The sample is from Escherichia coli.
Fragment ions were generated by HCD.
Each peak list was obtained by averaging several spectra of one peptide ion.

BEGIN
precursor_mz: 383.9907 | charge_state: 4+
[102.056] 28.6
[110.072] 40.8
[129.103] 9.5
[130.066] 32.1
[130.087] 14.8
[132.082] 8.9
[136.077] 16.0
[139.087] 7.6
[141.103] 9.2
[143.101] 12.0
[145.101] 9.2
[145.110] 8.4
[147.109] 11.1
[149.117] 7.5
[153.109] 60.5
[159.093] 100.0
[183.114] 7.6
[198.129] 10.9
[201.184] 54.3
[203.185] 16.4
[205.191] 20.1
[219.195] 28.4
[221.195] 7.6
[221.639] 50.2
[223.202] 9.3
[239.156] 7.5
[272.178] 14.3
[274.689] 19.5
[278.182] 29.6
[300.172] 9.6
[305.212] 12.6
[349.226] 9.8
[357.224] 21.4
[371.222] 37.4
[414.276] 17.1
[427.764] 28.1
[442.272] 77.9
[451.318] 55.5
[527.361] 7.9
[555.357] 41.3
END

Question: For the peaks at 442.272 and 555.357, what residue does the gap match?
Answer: The two peaks differ by 113.085; this matches leucine or isoleucine (L/I), residue mass 113.084.

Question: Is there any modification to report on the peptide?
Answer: Yes. To be listed: an iTRAQ 8-plex tag on the N-terminus and an iTRAQ 8-plex tag on K7.

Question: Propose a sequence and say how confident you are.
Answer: {"[iTRAQ8plex]-HLWLEVK[iTRAQ8plex]": "near certain"}

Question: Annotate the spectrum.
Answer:
| m/z | ion |
|---|---|
| 102.056 | immonium E |
| 110.072 | immonium H |
| 159.093 | immonium W |
| 221.639 | b1^2 |
| 272.178 | internal LW-CO |
| 278.182 | b2^2 |
| 300.172 | internal LW |
| 305.212 | cleaved tag |
| 371.222 | b3^2 |
| 414.276 | a1 |
| 427.764 | b4^2 |
| 442.272 | b1 |
| 451.318 | y1 |
| 527.361 | a2 |
| 555.357 | b2 |